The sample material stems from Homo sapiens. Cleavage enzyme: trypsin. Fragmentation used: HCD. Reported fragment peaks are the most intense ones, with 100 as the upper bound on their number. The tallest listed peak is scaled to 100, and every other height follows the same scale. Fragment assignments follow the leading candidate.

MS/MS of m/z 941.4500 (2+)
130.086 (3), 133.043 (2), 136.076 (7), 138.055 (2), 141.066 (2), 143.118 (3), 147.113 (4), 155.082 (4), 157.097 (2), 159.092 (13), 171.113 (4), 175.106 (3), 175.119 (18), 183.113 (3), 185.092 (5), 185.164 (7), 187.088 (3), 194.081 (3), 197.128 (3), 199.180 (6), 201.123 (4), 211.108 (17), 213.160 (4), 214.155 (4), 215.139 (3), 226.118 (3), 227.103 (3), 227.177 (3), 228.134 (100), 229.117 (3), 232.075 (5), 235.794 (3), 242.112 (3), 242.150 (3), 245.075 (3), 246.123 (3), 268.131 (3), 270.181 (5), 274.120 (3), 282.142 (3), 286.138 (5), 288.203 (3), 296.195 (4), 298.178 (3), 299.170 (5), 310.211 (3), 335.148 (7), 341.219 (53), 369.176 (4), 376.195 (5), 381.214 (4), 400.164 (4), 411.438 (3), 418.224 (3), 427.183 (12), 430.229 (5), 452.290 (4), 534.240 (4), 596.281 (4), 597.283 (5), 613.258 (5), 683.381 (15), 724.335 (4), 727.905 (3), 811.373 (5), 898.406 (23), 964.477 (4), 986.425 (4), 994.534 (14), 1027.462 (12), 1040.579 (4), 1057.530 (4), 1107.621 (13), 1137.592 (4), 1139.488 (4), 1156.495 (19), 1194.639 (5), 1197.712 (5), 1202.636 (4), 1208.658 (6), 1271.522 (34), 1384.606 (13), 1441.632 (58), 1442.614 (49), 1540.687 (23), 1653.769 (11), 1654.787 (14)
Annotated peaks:
- y1, 175.119
- y2, 335.148
- y5, 724.335
- y6, 811.373
- y7, 898.406
- y8, 1027.462
- y9, 1156.495
- y10, 1271.522
- y11, 1384.606
- y12, 1441.632
- y13, 1540.687
- y14, 1653.769
- b2, 228.134
- b3, 341.219
- y9-17, 1139.488
- b2-17, 211.108
- int. GL-28, 143.118
- int. VG, 157.097
- int. GL, 171.113
- int. LV-28, 185.164
- int. LD-28, 201.123
- int. LV, 213.160
- int. QL-28, 214.155
- int. LD, 229.117
- int. QL, 242.150
- int. DE, 245.075
- int. LVG, 270.181
- int. IC[Carbamidomethyl], 274.120
- int. GLD, 286.138
- imm C(cam), 133.043
Suggested sequence: VQLVGLDEESSEFIC[Carbamidomethyl]R as its M+1 isotope
Estimated probability: 90%
Other contenders: none
Chemical formula: C80H129N21O29S
Calculated monoisotopic mass: 1879.8986 Da
Intensity explained: 58%
Source protein: DDB1- and CUL4-associated factor 7 (DCAF7, P61962)
Species: Homo sapiens
Neutral mass: 1880.885 Da (M+1 peak)
Order not fixed by the main ion series: V1-Q2, E12-I14